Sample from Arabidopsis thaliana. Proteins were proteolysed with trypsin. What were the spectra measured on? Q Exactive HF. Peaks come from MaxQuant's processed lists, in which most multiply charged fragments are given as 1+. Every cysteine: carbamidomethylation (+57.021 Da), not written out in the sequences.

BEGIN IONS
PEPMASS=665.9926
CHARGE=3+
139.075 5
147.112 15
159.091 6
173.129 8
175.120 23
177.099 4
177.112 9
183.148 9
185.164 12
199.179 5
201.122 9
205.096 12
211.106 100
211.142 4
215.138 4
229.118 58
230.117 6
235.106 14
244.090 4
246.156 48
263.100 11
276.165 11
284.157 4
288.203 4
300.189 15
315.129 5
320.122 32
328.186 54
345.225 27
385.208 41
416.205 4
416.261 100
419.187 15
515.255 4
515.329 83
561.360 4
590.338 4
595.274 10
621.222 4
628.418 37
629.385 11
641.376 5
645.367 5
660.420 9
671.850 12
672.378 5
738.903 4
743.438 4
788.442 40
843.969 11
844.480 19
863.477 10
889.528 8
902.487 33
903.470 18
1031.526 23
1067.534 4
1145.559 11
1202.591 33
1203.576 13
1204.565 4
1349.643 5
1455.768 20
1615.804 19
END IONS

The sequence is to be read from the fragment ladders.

The precursor ion (m/z 665.9926, charge 3+) has a neutral mass of 1994.956 Da.

Series: y; read from: C-terminus; start: water plus a proton (19.018):
y1 175.120: +156.102 = R
y2 246.156: +71.036 = A
y3 345.225: +99.069 = V
y4 416.261: +71.036 = A
y5 515.329: +99.068 = V
y6 628.418: +113.089 = L/I
y7 788.442: +160.024 = C(+57.02)
y8 902.487: +114.045 = N
y9 1031.526: +129.039 = E
y10 1145.559: +114.033 = N
y11 1202.591: +57.032 = G
Remainder from the last y ion to MH+: 793.37 = a gap that this step does not resolve

The b-ion series, read from the N-terminus, with a start of 1.007 (one proton):
b2 229.118: +228.111 = a gap consistent with D + L/I, or E + V, or M + P
b3 328.186: +99.068 = V
b4 385.208: +57.022 = G

The complement of y 1202.591 lies 409.17 from b 385.208: a gap that this step does not resolve

What the steps support is [228.111 Da]VG[409.17 Da]GNENCLVAVAR; they leave the rest open. Mass does not tell L from I, so L stands for either.

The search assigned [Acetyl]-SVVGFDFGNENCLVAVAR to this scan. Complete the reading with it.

The gap of 228.111 is [Acetyl]-SV, calculated 228.111.
The gap of 409.17 is FDF, calculated 409.164.
The peptide's calculated mass is 1994.952 Da.

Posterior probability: 99%
Ion assignments:
y1: 175.120
a2: 201.122
internal GF: 205.096
b2-H2O: 211.106
b2: 229.118
internal FD-CO: 235.106
internal NE: 244.090
y2: 246.156
internal FD: 263.100
a3: 300.189
internal GFD: 320.122
b3: 328.186
y3: 345.225
b4: 385.208
y4: 416.261
y5: 515.329
y6: 628.418
y7: 788.442
y8: 902.487
y9: 1031.526
y10: 1145.559
y11: 1202.591